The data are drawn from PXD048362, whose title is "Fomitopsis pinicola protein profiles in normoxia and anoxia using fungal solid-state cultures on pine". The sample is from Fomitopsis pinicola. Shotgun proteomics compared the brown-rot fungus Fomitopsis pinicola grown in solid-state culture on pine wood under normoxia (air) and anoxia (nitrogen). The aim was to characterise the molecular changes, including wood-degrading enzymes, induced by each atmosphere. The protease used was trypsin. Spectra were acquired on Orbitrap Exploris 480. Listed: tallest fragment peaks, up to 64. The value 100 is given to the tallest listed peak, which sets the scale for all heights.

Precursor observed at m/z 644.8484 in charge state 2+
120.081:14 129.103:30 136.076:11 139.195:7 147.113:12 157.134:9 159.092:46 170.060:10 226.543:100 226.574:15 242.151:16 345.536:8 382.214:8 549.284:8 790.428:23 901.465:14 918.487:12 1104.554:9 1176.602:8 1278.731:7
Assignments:
- 147.11: y1
- 549.28: y5
- 790.43: y7
- 918.49: y8
- 1104.55: y9
- 129.10: y1-18
- 901.47: y8-17
- 157.13: a2
- 159.09: Imm-W
Candidates: {"IAWQLQIDSSK": "99%"}
Chemical formula: C58H93N15O18
Error: -0.0 ppm
Matched intensity: 44%
From protein: DNA replication licensing factor MCM6 (FOMPIDRAFT_149360, S8FBV0)
Residues: 289-299